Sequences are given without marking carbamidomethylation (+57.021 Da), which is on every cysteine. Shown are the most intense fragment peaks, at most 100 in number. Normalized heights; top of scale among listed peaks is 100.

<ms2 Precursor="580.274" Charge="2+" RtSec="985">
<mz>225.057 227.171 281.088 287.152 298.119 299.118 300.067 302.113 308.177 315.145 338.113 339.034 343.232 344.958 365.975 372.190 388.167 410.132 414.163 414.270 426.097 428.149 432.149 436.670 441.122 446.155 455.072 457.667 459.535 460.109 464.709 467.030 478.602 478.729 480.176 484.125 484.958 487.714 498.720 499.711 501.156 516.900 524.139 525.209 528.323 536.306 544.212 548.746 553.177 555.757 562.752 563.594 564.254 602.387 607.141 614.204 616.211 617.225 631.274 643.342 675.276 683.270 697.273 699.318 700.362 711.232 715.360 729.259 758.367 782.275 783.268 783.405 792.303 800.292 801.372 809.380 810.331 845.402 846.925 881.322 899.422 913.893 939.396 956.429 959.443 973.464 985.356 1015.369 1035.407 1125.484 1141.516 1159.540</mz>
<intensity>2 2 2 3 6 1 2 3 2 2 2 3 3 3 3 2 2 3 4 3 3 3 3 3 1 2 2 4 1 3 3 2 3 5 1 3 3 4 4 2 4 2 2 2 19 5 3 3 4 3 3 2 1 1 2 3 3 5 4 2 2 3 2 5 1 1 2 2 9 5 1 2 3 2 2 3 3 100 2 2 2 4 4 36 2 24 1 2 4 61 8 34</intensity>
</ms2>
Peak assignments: {"343.232": "y3 +PVK", "414.270": "y4 +A", "528.323": "y5 +N", "643.342": "y6 +D", "758.367": "y7 +D", "845.402": "y8 +S", "973.464": "y9 +Q", "315.145": "b2 +WQ", "956.429": "y9-NH3", "298.119": "b2-NH3", "729.259": "b6-NH3", "800.292": "b7-NH3", "287.152": "a2", "1159.540": "prec", "446.155": "int(QSDD)"}
Peptide: WQSDDNAPVK (firm)
Mods: none
Elemental formula: C50H74N14O18
Monoisotopic mass: 1158.5306 Da
Source protein: Outer membrane transport energization protein TonB (Fjoh_0458, A5FMS5)
Residues: 279-288
Species: Flavobacterium johnsoniae
Order not shown by the fragments: P8-K10

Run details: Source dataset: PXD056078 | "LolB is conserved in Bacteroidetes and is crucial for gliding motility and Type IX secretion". The origin of the sample is Flavobacterium johnsoniae. Digestion protease: trypsin. The experiment used timsTOF Pro as its mass spectrometer.